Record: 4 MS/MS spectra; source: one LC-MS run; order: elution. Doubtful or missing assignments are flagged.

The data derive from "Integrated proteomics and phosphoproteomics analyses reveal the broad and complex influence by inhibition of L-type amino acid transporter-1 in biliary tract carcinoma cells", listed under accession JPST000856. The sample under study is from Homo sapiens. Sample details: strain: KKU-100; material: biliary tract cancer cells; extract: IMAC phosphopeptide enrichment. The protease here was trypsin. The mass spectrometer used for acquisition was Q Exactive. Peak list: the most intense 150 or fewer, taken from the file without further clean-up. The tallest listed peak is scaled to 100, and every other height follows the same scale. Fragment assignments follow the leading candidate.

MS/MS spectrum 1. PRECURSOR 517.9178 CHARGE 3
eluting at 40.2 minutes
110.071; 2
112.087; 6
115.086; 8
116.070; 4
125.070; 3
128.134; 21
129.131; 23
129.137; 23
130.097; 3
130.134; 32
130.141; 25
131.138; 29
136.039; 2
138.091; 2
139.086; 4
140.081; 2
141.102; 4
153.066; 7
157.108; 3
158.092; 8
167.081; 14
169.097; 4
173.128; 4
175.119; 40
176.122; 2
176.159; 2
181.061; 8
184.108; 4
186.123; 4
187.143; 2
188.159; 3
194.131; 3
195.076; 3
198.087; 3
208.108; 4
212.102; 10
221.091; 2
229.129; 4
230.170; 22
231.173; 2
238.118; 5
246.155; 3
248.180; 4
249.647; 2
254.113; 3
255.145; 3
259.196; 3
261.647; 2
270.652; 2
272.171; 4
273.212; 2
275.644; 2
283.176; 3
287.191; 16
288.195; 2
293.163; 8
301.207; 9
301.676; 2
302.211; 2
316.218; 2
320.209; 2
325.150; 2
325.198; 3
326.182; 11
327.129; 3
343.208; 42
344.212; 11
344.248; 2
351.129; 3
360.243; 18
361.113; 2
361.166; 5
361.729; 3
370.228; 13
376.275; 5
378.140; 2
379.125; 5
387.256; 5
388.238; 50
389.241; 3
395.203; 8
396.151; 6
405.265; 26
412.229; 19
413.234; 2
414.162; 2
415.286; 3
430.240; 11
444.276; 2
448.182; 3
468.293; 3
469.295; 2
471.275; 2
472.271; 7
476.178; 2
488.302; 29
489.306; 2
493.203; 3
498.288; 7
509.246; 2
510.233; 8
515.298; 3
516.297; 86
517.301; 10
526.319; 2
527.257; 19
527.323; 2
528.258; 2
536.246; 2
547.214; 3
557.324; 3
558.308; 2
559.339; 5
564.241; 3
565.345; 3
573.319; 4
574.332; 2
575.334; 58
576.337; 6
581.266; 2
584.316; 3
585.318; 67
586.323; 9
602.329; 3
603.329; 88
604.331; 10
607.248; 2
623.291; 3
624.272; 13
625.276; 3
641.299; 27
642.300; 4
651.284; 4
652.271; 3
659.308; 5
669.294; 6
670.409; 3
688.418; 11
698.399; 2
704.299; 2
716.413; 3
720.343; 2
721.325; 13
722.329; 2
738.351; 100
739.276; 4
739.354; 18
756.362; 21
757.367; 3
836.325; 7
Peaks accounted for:
175.119  y1
246.155  y2
343.208  y3
739.276  y6
836.325  y7
287.191  b1
388.238  b2
516.297  b3
603.329  b4
716.413  b5
157.108  y1-H2O
158.092  y1-NH3
229.129  y2-NH3
325.198  y3-H2O
326.182  y3-NH3
412.229  y4-H3PO4
527.257  y5-H3PO4
641.299  y6-H3PO4
738.351  y7-H3PO4
624.272  y11-H2O 2+
370.228  b2-H2O
498.288  b3-H2O
585.318  b4-H2O
698.399  b5-H2O
259.196  a1
360.243  a2
488.302  a3
575.334  a4
688.418  a5
141.102  internal PA-CO
169.097  internal PA
184.108  internal PN-CO
212.102  internal PN
327.129  internal PND
112.087  imm R-NH3
230.170  tag ion
128.134  tag reporter
129.131  tag reporter
129.137  tag reporter
130.134  tag reporter
130.141  tag reporter
131.138  tag reporter
176.122  y1 iso1
231.173  tag ion iso1
288.195  b1 iso1
344.212  y3 iso1
389.241  b2 iso1
413.234  y4-H3PO4 iso1
489.306  a3 iso1
517.301  b3 iso1
528.258  y5-H3PO4 iso1
576.337  a4 iso1
586.323  b4-H2O iso1
604.331  b4 iso1
642.300  y6-H3PO4 iso1
739.354  y7-H3PO4 iso1
Proposed sequence: [+229.1629]-GTQSIPNDS[+79.9663]PAR
Certainty: 0.99
Cleavages seen: 9 of 11; Residues whose order the peaks leave open: N7-S9

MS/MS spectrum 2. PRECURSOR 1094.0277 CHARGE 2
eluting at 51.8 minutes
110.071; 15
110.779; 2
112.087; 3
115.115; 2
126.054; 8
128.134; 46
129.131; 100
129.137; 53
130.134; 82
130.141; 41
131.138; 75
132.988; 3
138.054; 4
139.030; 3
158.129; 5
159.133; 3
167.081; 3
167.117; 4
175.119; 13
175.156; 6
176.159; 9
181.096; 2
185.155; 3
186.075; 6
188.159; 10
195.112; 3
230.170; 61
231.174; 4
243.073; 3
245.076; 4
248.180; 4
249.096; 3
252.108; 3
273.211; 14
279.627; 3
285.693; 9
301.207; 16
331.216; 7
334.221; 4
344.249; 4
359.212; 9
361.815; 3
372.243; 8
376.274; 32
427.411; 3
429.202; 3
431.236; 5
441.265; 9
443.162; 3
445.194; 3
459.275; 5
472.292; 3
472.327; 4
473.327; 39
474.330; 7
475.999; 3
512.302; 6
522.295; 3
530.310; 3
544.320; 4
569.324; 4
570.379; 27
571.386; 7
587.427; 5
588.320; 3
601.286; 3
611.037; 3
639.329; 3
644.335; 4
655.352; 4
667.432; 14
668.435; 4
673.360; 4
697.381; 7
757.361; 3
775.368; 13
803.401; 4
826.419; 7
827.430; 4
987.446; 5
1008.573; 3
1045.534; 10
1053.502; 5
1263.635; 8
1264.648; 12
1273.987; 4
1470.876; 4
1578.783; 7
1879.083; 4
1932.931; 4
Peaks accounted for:
175.119  y1
431.236  y5
544.320  y6
673.360  y7
1053.502  y10
1263.635  y12
301.207  b1
372.243  b2
655.352  y7-H2O
441.265  b3-H3PO4
512.302  b4-H3PO4
569.324  b5-H3PO4
697.381  b6-H3PO4
826.419  b7-H3PO4
644.335  b11-H3PO4 2+
273.211  a1
344.249  a2
110.071  imm H
112.087  imm R-NH3
230.170  tag ion
128.134  tag reporter
129.131  tag reporter
129.137  tag reporter
130.134  tag reporter
130.141  tag reporter
131.138  tag reporter
231.174  tag ion iso1
827.430  b7-H3PO4 iso1
1264.648  y12 iso1
Proposed sequence: [+229.1629]-AAS[+79.9663]AGQEPLHNEELAGAGR
Certainty: 0.99
Cleavages seen: 8 of 18; Residues whose order the peaks leave open: S3-E7, P8-L9, H10-E12, A15-G18

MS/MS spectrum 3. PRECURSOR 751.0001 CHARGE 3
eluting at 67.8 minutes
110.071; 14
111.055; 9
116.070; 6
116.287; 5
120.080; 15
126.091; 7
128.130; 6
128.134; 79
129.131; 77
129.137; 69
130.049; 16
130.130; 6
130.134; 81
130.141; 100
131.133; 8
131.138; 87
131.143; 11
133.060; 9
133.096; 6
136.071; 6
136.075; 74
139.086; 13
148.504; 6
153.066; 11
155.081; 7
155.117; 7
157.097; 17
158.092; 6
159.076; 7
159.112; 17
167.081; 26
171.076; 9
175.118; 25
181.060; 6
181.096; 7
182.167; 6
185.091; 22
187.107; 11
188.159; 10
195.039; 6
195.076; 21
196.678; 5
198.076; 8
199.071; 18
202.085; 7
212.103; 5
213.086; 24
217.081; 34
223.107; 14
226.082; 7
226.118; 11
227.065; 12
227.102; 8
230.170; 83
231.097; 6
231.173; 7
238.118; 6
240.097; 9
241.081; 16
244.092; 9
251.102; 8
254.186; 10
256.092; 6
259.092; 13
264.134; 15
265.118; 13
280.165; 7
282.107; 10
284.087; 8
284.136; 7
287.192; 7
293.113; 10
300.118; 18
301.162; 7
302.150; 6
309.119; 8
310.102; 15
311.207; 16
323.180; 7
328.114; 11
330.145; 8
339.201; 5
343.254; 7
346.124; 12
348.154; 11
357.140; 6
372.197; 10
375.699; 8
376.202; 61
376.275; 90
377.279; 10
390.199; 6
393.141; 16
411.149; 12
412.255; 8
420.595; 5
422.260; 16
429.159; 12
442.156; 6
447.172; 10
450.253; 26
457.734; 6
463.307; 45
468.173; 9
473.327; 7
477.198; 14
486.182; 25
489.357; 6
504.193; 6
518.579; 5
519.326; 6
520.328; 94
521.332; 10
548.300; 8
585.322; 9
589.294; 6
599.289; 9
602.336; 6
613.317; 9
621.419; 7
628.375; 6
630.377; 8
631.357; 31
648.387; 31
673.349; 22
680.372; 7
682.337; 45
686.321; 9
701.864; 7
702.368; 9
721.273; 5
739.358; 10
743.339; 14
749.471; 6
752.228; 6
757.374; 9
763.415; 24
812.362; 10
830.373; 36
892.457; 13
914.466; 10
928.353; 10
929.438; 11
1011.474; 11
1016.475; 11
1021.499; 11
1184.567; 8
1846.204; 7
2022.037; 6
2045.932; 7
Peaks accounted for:
376.275  y1
463.307  y2
520.328  y3
648.387  y4
763.415  y5
892.457  y6
1021.499  y7
1184.567  y8
231.097  b2
346.124  b3
447.172  b4
504.193  b5
630.377  y4-H2O
631.357  y4-NH3
213.086  b2-H2O
328.114  b3-H2O
429.159  b4-H2O
486.182  b5-H2O
330.145  internal PSY-H2O
348.154  internal PSY
477.198  internal PSYE
136.075  imm Y
230.170  tag ion
128.130  tag reporter
128.134  tag reporter
129.131  tag reporter
129.137  tag reporter
130.130  tag reporter
130.134  tag reporter
130.141  tag reporter
131.133  tag reporter
131.138  tag reporter
131.143  tag reporter
231.173  tag ion iso1
377.279  y1 iso1
521.332  y3 iso1
Proposed sequence: [+42.0106]-STDTGVS[+79.9663]LPSYEEDQGSK[+229.1629]
Certainty: 0.60
Alternatives: [+42.0106]-STDTGVSLPS[+79.9663]YEEDQGSK[+229.1629] 0.30
Localization is not certain.

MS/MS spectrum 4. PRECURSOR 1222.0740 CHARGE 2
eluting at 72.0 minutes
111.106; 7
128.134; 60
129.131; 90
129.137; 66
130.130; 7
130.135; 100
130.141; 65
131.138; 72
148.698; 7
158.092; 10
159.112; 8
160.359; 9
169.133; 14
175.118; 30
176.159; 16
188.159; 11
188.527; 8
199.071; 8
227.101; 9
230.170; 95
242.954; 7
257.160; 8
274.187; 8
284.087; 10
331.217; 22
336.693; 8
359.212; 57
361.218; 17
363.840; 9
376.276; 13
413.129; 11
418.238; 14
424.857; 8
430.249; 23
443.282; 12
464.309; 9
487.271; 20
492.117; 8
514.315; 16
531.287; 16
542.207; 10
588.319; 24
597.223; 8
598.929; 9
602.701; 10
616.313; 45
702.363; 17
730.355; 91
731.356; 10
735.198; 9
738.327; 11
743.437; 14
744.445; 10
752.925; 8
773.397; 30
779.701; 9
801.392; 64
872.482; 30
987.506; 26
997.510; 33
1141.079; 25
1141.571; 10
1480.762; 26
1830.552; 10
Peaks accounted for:
175.118  y1
274.187  y2
361.218  y3
359.212  b1
430.249  b2
487.271  b3
616.313  b4
730.355  b5
801.392  b6
997.510  b8
158.092  y1-NH3
257.160  y2-NH3
531.287  y5-CH4SO
743.437  y7-CH4SO
872.482  y8-CH4SO
987.506  y9-CH4SO
331.217  a1
588.319  a4
702.363  a5
773.397  a6
230.170  tag ion
128.134  tag reporter
129.131  tag reporter
129.137  tag reporter
130.130  tag reporter
130.135  tag reporter
130.141  tag reporter
131.138  tag reporter
731.356  b5 iso1
744.445  y7-CH4SO iso1
Proposed sequence: [+229.1629]-EAGENAPVLS[+79.9663]DDELVSM[+15.9949]SVR
Certainty: 0.60
Alternatives: [+229.1629]-EAGENAPVLSDDELVS[+79.9663]M[+15.9949]SVR 0.25
Localization is not certain.